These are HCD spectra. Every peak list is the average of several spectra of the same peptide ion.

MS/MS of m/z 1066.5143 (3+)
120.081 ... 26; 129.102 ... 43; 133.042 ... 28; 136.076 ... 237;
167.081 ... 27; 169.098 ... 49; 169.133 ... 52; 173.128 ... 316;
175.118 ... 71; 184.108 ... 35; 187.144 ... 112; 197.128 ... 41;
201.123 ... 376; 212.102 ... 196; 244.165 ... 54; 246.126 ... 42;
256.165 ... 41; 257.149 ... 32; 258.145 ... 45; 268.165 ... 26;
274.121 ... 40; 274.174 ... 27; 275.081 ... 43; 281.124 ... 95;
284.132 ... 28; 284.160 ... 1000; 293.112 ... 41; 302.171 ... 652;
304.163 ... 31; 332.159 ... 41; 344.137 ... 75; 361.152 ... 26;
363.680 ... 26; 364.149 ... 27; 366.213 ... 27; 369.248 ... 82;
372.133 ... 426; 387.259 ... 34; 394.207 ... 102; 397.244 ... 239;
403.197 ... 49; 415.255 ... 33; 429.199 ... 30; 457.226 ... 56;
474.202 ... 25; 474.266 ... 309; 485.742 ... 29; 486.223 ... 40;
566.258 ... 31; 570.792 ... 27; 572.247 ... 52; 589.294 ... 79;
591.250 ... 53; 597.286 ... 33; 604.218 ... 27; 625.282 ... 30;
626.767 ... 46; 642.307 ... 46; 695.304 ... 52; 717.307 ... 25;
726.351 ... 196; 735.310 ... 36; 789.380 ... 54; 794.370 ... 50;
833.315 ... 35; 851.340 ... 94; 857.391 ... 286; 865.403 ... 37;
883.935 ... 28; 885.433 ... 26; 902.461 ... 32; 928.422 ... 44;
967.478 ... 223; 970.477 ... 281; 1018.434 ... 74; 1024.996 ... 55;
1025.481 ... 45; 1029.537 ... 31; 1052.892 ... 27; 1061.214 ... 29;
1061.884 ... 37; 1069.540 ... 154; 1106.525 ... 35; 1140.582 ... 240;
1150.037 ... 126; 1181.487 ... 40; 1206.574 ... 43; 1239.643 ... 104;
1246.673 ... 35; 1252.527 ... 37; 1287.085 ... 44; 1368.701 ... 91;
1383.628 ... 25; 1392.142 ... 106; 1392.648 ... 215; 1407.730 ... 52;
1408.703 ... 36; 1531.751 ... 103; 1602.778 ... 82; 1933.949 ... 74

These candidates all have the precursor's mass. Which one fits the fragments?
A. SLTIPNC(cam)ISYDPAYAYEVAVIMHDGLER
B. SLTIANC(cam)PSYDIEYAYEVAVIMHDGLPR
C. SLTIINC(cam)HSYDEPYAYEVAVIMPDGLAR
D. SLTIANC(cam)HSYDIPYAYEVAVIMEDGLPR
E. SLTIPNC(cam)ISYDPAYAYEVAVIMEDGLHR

A. Matched fragment ions of the b and y series: 27 for A, 6 for B, 6 for C, 6 for D and 24 for E.

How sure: 99%
What each peak is: 175.118 is y1 | 304.163 is y2 | 474.266 is y4 | 589.294 is y5 | 726.351 is y6 | 363.680 is y6++ | 857.391 is y7 | 429.199 is y7++ | 970.477 is y8 | 485.742 is y8++ | 1069.540 is y9 | 1140.582 is y10 | 570.792 is y10++ | 1239.643 is y11 | 1368.701 is y12 | 1531.751 is y13 | 1602.778 is y14 | 1933.949 is y17 | 967.478 is y17++ | 1024.996 is y18++ | 1106.525 is y19++ | 1150.037 is y20++ | 1206.574 is y21++ | 1392.142 is y24++ | 201.123 is b2 | 302.171 is b3 | 415.255 is b4 | 1383.628 is y24-NH3++ | 284.160 is b3-H2O | 397.244 is b4-H2O | 173.128 is a2 | 274.174 is a3 | 387.259 is a4 | 169.098 is int PA | 184.108 is int PN-CO | 212.102 is int PN | 246.126 is int C(cam)I-CO | 274.121 is int C(cam)I | 275.081 is int NC(cam) | 293.112 is int YE | 332.159 is int PAY | 361.152 is int C(cam)IS | 364.149 is int AYE | 372.133 is int PNC(cam) | 403.197 is int PAYA | 566.258 is int PAYAY | 572.247 is int PNC(cam)IS | 695.304 is int PAYAYE | 735.310 is int PNC(cam)ISY | 133.042 is imm. C(cam) | 136.076 is imm. Y | 1392.648 is y24++ 13C